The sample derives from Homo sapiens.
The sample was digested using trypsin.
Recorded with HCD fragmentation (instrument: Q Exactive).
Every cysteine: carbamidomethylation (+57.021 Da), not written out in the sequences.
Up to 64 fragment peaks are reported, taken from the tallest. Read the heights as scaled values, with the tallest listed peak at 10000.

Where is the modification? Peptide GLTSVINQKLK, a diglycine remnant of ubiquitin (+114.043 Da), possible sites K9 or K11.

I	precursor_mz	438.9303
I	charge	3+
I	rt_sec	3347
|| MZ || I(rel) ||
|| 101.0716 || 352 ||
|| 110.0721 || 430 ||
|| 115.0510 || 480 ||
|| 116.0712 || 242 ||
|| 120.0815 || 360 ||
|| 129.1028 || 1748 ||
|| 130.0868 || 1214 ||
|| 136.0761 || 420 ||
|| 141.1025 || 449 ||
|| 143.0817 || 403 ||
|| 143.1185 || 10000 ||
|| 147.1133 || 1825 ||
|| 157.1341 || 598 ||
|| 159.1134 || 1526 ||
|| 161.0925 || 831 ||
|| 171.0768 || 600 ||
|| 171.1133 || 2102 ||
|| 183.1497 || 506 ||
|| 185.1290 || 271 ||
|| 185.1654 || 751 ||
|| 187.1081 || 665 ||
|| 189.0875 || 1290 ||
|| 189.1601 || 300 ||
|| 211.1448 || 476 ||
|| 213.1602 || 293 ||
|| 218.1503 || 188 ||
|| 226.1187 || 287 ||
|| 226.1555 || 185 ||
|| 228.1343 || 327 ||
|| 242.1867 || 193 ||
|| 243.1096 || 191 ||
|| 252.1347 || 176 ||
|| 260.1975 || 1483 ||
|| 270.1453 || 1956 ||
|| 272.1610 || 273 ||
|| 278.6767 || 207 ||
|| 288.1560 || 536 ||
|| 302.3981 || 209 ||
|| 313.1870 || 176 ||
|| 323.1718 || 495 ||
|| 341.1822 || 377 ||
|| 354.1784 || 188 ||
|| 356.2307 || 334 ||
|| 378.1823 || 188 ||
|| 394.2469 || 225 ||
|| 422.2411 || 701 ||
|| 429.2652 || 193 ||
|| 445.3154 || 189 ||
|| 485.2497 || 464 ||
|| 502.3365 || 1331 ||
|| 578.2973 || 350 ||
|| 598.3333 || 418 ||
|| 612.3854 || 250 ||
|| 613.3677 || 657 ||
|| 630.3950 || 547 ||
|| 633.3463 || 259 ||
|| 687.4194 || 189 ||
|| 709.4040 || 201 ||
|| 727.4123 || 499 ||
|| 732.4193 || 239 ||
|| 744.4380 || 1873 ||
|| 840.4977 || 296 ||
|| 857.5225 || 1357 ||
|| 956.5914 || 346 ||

K9 carries the modification: GLTSVINQK[GG]LK. Looking at y1+ at 147.1133 and y2+ at 260.1975, the match is with K9, not with K11.

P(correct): 0.99
Matched peaks:
- 101.0716: imm. Q
- 129.1028: y1-H2O+
- 130.0868: y1-NH3+
- 143.1185: a2+
- 147.1133: y1+
- 159.1134: int. SV-CO
- 161.0925: int. TS-CO
- 171.0768: int. TS-H2O
- 171.1133: b2+
- 185.1654: int. VI-CO
- 187.1081: int. SV
- 189.0875: int. TS
- 213.1602: int. VI
- 228.1343: int. IN
- 242.1867: y2-H2O+
- 243.1096: int. NQ
- 260.1975: y2+
- 270.1453: int. TSV-H2O
- 272.1610: b3+
- 288.1560: int. TSV
- 341.1822: b4-H2O+
- 356.2307: int. K[GG]L
- 429.2652: y6++
- 485.2497: int. NQK[GG]
- 502.3365: y3+
- 598.3333: int. INQK[GG]
- 612.3854: y4-H2O+
- 613.3677: y4-NH3+
- 630.3950: y4+
- 727.4123: y5-NH3+
- 744.4380: y5+
- 840.4977: y6-NH3+
- 857.5225: y6+
- 956.5914: y7+